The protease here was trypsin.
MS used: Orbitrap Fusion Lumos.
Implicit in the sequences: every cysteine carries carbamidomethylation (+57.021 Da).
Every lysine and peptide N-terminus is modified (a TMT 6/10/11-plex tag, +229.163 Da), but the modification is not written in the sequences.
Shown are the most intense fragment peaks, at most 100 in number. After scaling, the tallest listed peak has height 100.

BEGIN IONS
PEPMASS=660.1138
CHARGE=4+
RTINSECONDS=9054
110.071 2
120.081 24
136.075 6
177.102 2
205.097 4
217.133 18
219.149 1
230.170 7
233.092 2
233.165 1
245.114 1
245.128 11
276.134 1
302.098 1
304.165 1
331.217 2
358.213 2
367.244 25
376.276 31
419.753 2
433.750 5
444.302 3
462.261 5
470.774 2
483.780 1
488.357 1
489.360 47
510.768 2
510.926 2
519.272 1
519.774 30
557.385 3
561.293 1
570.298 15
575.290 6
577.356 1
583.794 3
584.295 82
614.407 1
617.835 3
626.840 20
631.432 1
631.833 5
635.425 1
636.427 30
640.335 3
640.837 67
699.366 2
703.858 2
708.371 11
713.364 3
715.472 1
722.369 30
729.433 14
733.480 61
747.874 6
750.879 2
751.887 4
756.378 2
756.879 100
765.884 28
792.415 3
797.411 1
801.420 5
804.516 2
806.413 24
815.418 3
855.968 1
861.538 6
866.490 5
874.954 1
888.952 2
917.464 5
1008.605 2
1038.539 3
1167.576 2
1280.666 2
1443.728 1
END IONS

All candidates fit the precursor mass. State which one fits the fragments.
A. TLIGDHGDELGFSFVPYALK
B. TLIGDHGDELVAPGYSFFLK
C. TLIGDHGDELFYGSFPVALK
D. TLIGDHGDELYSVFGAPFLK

D. Compare the matched b and y ions: 17 for A, 17 for B, 16 for C and 28 for D.

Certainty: high
Assigned peaks:
* 110.071 = imm H
* 120.081 = imm F
* 136.075 = imm Y
* 177.102 = int FG-CO
* 205.097 = int FG
* 217.133 = int PF-CO
* 230.170 = whole tag
* 245.128 = int PF
* 276.134 = int FGA
* 302.098 = int GDE
* 304.165 = int VFG
* 331.217 = b1
* 358.213 = int PFL
* 367.244 = y4²⁺
* 376.276 = y1
* 433.750 = b6²⁺
* 444.302 = b2
* 462.261 = b7²⁺
* 489.360 = y2
* 510.768 = b8-H2O²⁺
* 519.774 = b8²⁺
* 557.385 = b3
* 575.290 = b9-H2O²⁺
* 584.295 = b9²⁺
* 614.407 = b4
* 631.833 = b10-H2O²⁺
* 636.427 = y3
* 640.837 = b10²⁺
* 713.364 = b11-H2O²⁺
* 715.472 = y4-H2O
* 722.369 = b11²⁺
* 729.433 = b5
* 733.480 = y4
* 756.879 = b12-H2O²⁺
* 765.884 = b12²⁺
* 804.516 = y5
* 806.413 = b13-H2O²⁺
* 815.418 = b13²⁺
* 861.538 = y6
* 866.490 = b6
* 888.952 = b14²⁺
* 917.464 = b15²⁺
* 1008.605 = y7
* 1038.539 = b8
* 1167.576 = b9
* 1280.666 = b10
* 1443.728 = b11